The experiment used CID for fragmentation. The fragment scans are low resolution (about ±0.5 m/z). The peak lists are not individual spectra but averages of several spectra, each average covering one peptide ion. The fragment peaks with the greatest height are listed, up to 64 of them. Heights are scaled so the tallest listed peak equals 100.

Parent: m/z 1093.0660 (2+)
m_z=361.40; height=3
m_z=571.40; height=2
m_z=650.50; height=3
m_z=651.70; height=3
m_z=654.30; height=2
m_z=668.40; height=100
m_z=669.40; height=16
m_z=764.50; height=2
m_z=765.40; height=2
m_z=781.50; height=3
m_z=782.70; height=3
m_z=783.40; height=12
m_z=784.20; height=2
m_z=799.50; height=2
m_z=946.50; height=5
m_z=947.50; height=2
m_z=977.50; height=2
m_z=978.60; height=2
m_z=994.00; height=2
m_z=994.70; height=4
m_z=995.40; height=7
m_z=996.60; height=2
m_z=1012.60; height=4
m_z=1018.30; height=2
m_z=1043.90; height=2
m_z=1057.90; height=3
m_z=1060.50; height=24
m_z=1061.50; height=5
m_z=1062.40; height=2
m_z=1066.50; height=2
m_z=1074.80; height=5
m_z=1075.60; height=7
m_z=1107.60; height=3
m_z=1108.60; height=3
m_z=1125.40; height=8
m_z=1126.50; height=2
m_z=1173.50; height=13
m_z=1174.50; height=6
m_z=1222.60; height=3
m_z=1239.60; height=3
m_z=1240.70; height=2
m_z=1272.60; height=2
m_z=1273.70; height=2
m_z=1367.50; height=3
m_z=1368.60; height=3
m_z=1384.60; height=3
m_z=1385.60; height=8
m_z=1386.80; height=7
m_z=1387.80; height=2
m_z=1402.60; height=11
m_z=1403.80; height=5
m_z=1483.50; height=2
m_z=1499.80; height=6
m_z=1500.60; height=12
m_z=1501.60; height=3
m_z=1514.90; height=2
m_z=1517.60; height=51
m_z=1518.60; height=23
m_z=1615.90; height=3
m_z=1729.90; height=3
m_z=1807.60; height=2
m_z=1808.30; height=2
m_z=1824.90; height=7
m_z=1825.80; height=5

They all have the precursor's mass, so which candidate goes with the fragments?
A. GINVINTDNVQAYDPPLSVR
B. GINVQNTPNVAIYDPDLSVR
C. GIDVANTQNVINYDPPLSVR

It's C: GIDVANTQNVINYDPPLSVR.

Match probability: 99%
Matched peaks:
361.40,y3
571.40,y5
650.50,y6-H2O
654.30,b7-NH3
668.40,y6
669.40,y6 M+1
781.50,b8-H2O
783.40,y7
946.50,y8
947.50,y8 M+1
995.40,b10-NH3
996.60,b10-NH3 M+1
1012.60,b10
1060.50,y9
1061.50,y9 M+1
1107.60,b11-H2O
1108.60,b11-NH3
1125.40,b11
1126.50,b11 M+1
1173.50,y10
1174.50,y10 M+1
1222.60,b12-NH3
1239.60,b12
1240.70,b12 M+1
1272.60,y11
1273.70,y11 M+1
1384.60,b13-H2O
1385.60,b13-NH3
1402.60,b13
1499.80,b14-H2O
1500.60,b14-NH3
1501.60,b14-NH3 M+1
1514.90,y13
1517.60,b14
1518.60,b14 M+1
1615.90,y14
1729.90,y15
1824.90,b17
1825.80,b17 M+1